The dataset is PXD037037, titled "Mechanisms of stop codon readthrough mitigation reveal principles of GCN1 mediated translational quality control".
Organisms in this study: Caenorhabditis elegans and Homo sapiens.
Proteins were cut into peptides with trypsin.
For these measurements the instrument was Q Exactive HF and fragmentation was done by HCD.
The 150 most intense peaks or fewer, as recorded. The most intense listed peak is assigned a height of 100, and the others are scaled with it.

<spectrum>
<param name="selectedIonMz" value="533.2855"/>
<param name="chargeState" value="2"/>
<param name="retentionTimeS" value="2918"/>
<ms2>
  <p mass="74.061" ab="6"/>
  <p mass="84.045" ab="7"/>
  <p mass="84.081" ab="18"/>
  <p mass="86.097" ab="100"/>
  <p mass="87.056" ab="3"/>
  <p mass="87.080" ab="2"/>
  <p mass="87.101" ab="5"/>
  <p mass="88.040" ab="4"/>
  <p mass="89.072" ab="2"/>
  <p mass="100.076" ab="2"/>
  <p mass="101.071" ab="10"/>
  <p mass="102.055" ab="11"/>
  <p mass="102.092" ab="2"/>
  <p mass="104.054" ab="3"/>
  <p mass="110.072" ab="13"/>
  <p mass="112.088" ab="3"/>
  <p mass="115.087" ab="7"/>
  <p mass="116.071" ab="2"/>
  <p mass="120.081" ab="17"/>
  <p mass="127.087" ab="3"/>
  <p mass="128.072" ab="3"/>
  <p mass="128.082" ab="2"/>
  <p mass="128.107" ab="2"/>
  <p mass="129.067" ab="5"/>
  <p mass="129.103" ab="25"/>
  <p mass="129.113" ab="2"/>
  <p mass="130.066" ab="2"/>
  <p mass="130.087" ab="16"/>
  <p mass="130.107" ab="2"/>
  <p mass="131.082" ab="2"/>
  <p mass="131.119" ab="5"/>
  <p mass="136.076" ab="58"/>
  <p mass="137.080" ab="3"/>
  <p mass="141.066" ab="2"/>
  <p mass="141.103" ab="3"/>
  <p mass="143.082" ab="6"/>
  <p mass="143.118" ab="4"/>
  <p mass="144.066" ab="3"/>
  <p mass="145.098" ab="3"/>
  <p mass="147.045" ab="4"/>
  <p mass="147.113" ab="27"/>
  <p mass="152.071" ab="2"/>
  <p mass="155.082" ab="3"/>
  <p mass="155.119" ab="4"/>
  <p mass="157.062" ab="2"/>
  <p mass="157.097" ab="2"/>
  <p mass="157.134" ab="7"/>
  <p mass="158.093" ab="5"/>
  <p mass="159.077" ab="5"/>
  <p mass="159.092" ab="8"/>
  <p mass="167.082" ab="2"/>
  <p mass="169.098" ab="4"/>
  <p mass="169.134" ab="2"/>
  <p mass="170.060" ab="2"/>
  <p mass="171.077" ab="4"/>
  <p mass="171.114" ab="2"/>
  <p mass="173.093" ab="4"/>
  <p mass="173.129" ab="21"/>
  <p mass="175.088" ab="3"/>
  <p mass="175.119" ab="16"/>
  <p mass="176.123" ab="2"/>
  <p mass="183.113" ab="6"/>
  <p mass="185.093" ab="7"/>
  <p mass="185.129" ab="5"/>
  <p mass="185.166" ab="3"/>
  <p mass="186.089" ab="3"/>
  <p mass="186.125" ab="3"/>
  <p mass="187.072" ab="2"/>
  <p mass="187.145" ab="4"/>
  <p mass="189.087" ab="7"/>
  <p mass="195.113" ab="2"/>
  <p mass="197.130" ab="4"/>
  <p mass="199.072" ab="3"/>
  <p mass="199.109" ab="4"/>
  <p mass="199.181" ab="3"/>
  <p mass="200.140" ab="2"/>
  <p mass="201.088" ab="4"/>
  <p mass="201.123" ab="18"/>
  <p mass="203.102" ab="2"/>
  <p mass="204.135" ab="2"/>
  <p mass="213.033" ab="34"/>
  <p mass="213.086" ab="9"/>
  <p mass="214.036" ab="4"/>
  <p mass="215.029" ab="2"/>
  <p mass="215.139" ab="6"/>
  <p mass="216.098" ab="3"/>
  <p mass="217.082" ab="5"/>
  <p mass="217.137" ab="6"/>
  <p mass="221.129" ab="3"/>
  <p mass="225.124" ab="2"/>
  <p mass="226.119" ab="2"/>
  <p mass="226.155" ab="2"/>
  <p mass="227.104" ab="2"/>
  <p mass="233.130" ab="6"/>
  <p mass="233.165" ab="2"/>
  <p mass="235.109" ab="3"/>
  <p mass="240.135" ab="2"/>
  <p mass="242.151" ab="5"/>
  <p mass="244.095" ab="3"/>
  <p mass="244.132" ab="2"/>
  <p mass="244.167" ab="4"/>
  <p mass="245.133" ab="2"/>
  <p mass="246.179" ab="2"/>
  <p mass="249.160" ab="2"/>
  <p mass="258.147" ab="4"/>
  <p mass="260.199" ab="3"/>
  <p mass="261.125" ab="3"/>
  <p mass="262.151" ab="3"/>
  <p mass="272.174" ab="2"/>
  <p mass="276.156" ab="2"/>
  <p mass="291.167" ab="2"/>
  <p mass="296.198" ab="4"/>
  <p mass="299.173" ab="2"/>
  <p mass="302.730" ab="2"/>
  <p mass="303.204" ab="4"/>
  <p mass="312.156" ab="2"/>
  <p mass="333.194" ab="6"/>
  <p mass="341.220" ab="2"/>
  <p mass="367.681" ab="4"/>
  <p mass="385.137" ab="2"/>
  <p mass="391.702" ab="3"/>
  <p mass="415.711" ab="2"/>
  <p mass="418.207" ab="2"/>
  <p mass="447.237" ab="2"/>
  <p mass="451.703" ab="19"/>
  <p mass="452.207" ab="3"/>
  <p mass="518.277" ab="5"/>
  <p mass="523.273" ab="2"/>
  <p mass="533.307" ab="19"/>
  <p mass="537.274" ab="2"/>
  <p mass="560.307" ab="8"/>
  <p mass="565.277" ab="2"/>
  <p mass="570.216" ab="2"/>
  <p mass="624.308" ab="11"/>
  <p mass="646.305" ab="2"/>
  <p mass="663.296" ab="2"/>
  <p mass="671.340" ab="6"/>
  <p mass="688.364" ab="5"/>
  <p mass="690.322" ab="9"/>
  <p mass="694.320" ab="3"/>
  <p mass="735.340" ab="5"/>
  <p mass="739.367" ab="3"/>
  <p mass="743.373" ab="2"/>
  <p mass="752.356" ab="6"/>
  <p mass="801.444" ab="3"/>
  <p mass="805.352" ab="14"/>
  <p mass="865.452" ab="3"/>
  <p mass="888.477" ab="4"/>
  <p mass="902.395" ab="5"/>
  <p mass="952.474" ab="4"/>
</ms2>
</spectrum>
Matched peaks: y1 147.113 | y2 246.179 | y3 303.204 | y5 537.274 | y6 624.308 | y7 752.356 | y8 865.452 | y9 952.474 | b2 201.123 | y1-H2O 129.103 | y1-NH3 130.087 | y6-CH4SO 560.307 | y7-CH4SO 688.364 | y7-NH3 735.340 | y7-H2O++ 367.681 | y8-CH4SO 801.444 | y9-CH4SO 888.477 | b2-H2O 183.113 | b3-H2O 296.198 | a2 173.129 | immonium Q-NH3 84.045 | immonium K-NH3 84.081 | immonium L/I 86.097 | immonium Q 101.071 | immonium M 104.054 | immonium L/I isotope 87.101
Proposed peptides:
1. LSLQSSM(+15.99)GVK, 99%
Elemental formula: C44H80N12O16S
Theoretical neutral mass: 1064.5536 Da
Share of listed intensity explained: 36%
Bond coverage: 8 of 9
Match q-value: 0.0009
Source protein: CYTH domain-containing protein (CELE_F35D11.4, Q20034)
Position in protein: 92-101
Species: Caenorhabditis elegans
Observed mass: 1064.556 Da
Stretches of unproven order: S6-M7